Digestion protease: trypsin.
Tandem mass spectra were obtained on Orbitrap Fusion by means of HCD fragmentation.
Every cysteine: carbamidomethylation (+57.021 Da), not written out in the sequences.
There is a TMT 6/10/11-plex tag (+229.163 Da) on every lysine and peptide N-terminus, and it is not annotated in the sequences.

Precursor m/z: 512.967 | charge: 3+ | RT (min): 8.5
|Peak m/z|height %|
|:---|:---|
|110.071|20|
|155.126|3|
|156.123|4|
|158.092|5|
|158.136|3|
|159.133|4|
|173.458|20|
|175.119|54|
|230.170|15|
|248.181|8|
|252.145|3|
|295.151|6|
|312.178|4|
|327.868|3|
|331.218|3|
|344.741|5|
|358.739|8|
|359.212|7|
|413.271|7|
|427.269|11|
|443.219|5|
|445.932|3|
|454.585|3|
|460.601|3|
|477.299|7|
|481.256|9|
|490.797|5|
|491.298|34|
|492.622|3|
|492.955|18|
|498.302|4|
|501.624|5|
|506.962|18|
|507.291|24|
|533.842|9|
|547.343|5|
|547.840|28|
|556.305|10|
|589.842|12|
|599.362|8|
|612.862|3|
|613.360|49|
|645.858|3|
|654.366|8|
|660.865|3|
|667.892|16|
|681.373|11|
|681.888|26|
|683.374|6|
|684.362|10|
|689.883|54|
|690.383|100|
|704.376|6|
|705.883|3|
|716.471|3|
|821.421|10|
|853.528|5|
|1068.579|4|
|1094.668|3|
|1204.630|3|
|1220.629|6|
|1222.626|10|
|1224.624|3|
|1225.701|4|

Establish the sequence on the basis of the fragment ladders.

Precursor at m/z 512.967 and 3+, hence neutral mass 1535.879 Da.

y fragments, read from the C-terminus, starting with one water and one proton (19.018):
y1 175.119: +156.101 = R
y2 312.178: +137.059 = H
y3 443.219: +131.041 = M
y4 556.305: +113.086 = L/I
y5 684.362: +128.057 = Q
y6 821.421: +137.059 = H
MH+ minus the last y ion: 715.47 = a gap, perhaps E + K(+229.16), after taking off the terminal +229.16

b-ion ladder, read starting at the N-terminus, from a single proton (1.007):
b1 359.212: +358.205 = E with the terminal +229.16
b2 716.471: +357.259 = K(+229.16)
b3 853.528: +137.057 = H
b5 1094.668: +241.140 = a gap, perhaps L/I + Q
MH+ - H2O - last b ion: 424.21 = unidentified residues

The matched peptide reads EKHQIMHR and has a calculated mass of 1535.876 Da. The masses do not tell L from I, so that choice is not read from the ladders.

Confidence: 0.99
Annotation:
immonium H	110.071
y1-NH3	158.092
y1	175.119
intact tag	230.170
y2-NH3	295.151
y2	312.178
a1	331.218
b2++	358.739
b1	359.212
b3++	427.269
y3	443.219
b4++	491.298
precursor-H2O+++	506.962
precursor-NH3+++	507.291
b5++	547.840
y4	556.305
y7++	589.842
b6++	613.360
b7++	681.888
y5	684.362
b2	716.471
y6	821.421
b3	853.528
b5	1094.668